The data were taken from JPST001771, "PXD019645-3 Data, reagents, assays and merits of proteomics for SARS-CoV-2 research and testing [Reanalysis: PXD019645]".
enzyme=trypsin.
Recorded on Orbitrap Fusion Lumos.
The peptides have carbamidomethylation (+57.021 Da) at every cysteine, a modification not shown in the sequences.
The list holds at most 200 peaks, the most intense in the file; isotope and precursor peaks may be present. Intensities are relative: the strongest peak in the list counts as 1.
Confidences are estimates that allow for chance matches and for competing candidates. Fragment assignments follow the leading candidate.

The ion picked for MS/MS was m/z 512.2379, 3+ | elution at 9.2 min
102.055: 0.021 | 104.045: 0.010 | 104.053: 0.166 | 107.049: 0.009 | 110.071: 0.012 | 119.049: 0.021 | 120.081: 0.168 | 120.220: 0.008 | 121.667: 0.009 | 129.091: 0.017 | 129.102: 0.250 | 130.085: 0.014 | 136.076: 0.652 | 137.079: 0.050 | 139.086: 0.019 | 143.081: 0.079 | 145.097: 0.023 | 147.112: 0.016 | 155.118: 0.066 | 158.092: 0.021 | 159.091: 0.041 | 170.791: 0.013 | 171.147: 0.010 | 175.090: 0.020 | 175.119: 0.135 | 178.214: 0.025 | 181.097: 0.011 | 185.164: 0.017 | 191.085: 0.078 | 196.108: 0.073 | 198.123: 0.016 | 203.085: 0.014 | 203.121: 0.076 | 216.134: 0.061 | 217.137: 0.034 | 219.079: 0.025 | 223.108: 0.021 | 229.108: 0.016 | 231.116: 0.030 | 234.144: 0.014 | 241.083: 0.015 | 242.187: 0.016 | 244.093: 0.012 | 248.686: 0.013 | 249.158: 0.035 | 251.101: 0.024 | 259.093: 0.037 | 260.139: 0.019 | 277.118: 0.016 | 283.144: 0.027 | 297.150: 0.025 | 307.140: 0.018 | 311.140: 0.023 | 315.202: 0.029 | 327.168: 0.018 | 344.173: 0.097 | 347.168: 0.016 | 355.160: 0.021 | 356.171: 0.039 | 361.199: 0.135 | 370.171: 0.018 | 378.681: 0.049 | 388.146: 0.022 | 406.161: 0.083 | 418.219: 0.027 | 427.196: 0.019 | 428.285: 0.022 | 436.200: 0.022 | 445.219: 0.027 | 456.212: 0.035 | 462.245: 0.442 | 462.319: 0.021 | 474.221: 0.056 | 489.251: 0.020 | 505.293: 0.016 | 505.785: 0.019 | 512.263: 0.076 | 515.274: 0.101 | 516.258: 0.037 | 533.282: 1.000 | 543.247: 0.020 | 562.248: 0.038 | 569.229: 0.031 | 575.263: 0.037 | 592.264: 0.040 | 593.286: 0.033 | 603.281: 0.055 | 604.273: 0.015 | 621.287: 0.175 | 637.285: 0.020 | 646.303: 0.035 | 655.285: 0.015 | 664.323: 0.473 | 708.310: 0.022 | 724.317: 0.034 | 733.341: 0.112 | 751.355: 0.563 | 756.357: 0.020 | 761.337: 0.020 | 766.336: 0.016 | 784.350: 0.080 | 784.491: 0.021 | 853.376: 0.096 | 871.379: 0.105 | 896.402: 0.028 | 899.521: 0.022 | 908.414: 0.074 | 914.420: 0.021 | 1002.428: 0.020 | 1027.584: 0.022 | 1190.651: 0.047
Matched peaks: 175.119 y1 +R, 361.199 y2 +W, 462.245 y3 +T, 533.282 y4 +A, 664.323 y5 +M, 751.355 y6 +S, 914.420 y7 +Y, 216.134 b2 +SK, 474.221 b4 +EE, 621.287 b5 +F, 784.350 b6 +Y, 871.379 b7 +S, 436.200 b7++, 1002.428 b8 +M, 158.092 y1-NH3, 344.173 y2-NH3, 445.219 y3-NH3, 515.274 y4-H2O, 516.258 y4-NH3, 733.341 y6-H2O, 896.402 y7-H2O, 198.123 b2-H2O, 327.168 b3-H2O, 456.212 b4-H2O, 603.281 b5-H2O, 766.336 b6-H2O, 853.376 b7-H2O, 756.357 a6, 175.090 int MA-CO, 191.085 int SM-CO, 203.085 int MA, 219.079 int SM, 223.108 int YS-CO, 241.083 int EE-H2O, 251.101 int YS, 259.093 int EE, 277.118 int EF, 283.144 int FY-CO, 311.140 int FY, 406.161 int EEF, 102.055 immonium E, 104.053 immonium M, 120.081 immonium F, 136.076 immonium Y, 159.091 immonium W, 137.079 immonium Y iso1
Ranking:
1) SKEEFYSMATWR (98%)
PTMs: none | Mass error: -0.2 ppm | Explained intensity: 73% | Bond coverage: 9 of 11 | Measured neutral mass: 1533.692 Da | Order not fixed by the main ion series: S1-K2